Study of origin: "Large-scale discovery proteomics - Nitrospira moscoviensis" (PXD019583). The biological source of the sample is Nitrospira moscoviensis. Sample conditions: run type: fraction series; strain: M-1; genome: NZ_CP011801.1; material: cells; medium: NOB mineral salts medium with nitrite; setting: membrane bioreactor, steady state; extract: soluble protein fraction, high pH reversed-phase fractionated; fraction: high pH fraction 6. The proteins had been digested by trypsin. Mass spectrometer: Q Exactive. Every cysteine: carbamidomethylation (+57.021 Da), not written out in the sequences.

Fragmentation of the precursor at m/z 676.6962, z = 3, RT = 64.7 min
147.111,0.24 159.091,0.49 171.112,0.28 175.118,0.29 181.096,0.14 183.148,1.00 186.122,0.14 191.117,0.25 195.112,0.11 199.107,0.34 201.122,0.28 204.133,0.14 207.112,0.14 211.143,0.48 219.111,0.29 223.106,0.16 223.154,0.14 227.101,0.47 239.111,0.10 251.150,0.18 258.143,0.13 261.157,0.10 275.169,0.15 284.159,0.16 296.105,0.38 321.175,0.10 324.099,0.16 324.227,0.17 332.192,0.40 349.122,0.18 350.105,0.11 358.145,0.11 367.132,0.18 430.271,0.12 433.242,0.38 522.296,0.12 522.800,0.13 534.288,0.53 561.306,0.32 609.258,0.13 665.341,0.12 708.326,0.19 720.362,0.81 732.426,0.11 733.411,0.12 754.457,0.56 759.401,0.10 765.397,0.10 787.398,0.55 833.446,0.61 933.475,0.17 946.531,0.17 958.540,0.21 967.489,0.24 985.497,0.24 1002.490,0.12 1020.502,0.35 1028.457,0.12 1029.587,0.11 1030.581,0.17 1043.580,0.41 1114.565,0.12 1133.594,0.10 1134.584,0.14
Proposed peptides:
#1 KTTVMPEPTPILWTTGAGK	0.99
Monoisotopic mass: 2027.0761 Da
Mass error: -4.6 ppm
Explained intensity: 43%
Bond coverage: 13 of 18
Fragment assignments: 147.111 y1+, 159.091 imm(W), 186.122 y2-H2O+, 204.133 y2+, 258.143 y3-NH3+, 275.169 y3+, 321.175 b6-NH3++, 324.227 PIL internal, 332.192 y4+, 430.271 b4+, 433.242 y5+, 522.296 y10++, 522.800 y10++ 13C, 534.288 y6+, 561.306 b5+, 720.362 y7+, 759.401 a7+, 787.398 b7+, 833.446 y8+, 946.531 y9+, 967.489 b9-H2O+, 985.497 b9+, 1043.580 y10+
Looks chimeric with: NDHIEVWYTHLNLASSK (3+), giving 367.132 b3+, 609.258 b5+, 708.326 b6+, 732.426 y7+, 1133.594 y10+